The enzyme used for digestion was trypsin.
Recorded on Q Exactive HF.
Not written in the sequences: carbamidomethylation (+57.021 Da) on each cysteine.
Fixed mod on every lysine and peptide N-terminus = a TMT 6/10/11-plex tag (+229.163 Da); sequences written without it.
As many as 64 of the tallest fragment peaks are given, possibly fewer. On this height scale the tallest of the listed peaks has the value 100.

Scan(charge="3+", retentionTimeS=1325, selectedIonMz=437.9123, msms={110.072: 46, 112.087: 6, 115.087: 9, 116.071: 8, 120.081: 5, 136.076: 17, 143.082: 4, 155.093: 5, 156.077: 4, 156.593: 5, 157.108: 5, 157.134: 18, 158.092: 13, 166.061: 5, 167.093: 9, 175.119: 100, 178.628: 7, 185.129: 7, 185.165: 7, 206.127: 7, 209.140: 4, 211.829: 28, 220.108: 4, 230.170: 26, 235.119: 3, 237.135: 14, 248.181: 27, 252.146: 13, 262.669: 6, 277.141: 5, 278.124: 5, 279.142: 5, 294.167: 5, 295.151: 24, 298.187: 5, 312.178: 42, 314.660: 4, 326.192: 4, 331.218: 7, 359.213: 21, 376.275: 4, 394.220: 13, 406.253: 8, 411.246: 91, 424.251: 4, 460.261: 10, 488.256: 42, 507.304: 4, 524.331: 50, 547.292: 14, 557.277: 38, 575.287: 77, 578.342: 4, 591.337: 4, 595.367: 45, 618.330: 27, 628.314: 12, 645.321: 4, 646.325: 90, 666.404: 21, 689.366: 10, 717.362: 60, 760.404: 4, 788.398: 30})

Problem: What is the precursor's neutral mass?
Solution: With 1.00728 as the proton mass, (m/z − 1.00728) × 3 = 1310.715 Da.

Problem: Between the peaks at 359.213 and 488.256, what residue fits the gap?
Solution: The separation is 129.043, consistent with glutamate (E) at residue mass 129.043.

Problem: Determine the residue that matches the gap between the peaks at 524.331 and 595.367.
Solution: For a gap of 71.036, the match is alanine (A), with residue mass 71.037.

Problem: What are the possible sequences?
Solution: EESAAAIVHR (near certain, 99%)

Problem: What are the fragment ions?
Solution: y1 (175.12), y3 (411.25), b4 (646.33), b3 (575.29), b5 (717.36), y4 (524.33), immonium H (110.07), y5 (595.37), b2 (488.26), y2 (312.18), b3-H2O (557.28), b6 (788.40), a4 (618.33), intact tag (230.17), y2-NH3 (295.15), b1 (359.21), y6 (666.40), int AI-CO (157.13), a3 (547.29), int VH (237.14), y1-NH3 (158.09), y3-NH3 (394.22), b4-H2O (628.31), a5 (689.37), a2 (460.26), int AA-CO (115.09), a1 (331.22), y3 2+ (206.13), int AI (185.13), immonium R-NH3 (112.09), y4 2+ (262.67), y2 2+ (156.59), y1-H2O (157.11), y2-H2O (294.17), y5 2+ (298.19), int VH-CO (209.14), a6 (760.40), int AA (143.08), y4-NH3 (507.30), y5-NH3 (578.34)

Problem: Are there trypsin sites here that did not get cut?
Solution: There are none.